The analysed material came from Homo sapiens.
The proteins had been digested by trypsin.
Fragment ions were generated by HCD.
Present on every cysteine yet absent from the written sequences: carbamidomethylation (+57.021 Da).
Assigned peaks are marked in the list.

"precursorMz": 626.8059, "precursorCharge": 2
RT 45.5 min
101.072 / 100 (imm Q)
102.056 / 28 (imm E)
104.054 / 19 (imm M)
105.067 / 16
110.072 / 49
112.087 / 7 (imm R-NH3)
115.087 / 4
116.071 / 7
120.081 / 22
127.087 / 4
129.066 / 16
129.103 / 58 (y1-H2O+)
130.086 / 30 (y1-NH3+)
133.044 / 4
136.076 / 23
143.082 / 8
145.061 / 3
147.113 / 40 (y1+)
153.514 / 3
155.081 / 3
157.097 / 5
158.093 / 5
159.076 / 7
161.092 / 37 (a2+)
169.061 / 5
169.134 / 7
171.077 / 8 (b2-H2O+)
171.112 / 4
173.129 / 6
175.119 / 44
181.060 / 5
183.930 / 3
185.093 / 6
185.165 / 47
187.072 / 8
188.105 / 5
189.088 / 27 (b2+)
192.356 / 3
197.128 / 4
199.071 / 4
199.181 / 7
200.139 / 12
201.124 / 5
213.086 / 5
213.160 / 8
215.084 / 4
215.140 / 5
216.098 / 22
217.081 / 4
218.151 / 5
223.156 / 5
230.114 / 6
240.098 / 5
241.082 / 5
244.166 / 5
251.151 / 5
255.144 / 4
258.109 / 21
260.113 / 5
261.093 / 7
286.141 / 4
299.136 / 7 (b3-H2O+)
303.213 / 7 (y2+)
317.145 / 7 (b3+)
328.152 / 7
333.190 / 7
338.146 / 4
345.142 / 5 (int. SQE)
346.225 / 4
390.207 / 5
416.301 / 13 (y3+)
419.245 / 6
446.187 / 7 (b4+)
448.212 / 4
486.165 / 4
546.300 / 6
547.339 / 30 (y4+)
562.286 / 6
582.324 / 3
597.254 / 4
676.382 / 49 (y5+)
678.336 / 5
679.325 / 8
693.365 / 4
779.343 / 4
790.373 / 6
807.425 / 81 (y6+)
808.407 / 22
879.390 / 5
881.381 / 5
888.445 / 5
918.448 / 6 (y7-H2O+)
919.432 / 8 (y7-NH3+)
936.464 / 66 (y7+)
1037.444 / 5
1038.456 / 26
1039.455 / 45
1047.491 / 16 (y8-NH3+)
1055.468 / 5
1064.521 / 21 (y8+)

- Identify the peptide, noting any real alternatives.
  TSQEMEMLRK, 0.99

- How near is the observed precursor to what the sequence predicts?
  The m/z calculates to 626.8048, so the error is +1.7 ppm.

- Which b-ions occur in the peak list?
  b2, b3 and b4.

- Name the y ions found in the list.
  y1, y2, y3, y4, y5, y6, y7 and y8.

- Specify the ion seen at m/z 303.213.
  mz=303.213; ion=y2+; description=the last 2 residues (RK), charge 1+